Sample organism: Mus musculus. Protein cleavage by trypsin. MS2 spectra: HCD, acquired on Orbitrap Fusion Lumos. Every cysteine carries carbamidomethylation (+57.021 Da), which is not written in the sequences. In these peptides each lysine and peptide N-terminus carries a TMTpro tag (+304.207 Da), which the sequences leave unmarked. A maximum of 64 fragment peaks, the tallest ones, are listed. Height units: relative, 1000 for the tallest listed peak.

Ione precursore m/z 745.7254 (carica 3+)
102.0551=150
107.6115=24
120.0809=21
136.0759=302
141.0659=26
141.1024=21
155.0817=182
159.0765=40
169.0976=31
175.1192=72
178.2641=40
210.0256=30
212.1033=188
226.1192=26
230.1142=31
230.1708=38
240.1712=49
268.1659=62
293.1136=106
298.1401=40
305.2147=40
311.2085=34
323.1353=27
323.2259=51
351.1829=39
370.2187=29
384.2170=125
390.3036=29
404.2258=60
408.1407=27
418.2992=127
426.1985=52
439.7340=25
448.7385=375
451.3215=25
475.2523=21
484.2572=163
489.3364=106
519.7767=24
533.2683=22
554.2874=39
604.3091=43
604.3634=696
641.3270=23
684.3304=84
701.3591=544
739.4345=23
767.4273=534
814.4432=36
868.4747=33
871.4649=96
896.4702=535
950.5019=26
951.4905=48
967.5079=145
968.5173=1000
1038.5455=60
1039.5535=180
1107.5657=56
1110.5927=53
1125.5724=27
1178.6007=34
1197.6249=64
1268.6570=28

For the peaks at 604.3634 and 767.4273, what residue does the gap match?
The residue mass of tyrosine (Y) is 163.0633, which matches the gap of 163.0639.

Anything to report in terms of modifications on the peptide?
None to report.

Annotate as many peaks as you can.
{"y1+ +R": 175.1192, "y3+ +QT": 404.2258, "y4+ +E": 533.2683, "y5+ +A": 604.3091, "y6+ +P": 701.3591, "y6++": 351.1829, "y7+ +I": 814.4432, "y8+ +G": 871.4649, "y9+ +P": 968.5173, "y10+ +A": 1039.5535, "y11+ +A": 1110.5927, "y12+ +S": 1197.6249, "y13+ +A": 1268.6570, "b1+ +I": 418.2992, "b2+ +A": 489.3364, "b3+ +D": 604.3634, "b4+ +Y": 767.4273, "b5+ +E": 896.4702, "b6+ +A": 967.5079, "b7+ +A": 1038.5455, "b8+ +S": 1125.5724, "y6-NH3+": 684.3304, "y9-H2O+": 950.5019, "y9-NH3+": 951.4905, "b8-H2O+": 1107.5657, "b9-H2O+": 1178.6007, "a1+": 390.3036, "a4+": 739.4345, "a5+": 868.4747, "internal-AS-H2O": 141.0659, "internal-AP-CO": 141.1024, "internal-PG": 155.0817, "internal-AS": 159.0765, "internal-AP": 169.0976, "internal-QT-H2O": 212.1033, "internal-APG": 226.1192, "internal-QT": 230.1142, "internal-PGI": 268.1659, "internal-YE": 293.1136, "internal-PAE": 298.1401, "internal-DYE": 408.1407, "internal-PAEQ": 426.1985, "immonium E": 102.0551, "immonium Y": 136.0759, "intact tag": 305.2147}

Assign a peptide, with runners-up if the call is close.
IADYEAASAAPGIPAEQTR (very high)

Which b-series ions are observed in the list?
b1, b2, b3, b4, b5, b6, b7 and b8.

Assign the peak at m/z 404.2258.
Peak m/z 404.2258 -> y3+: the last 3 residues (QTR), charge 1+.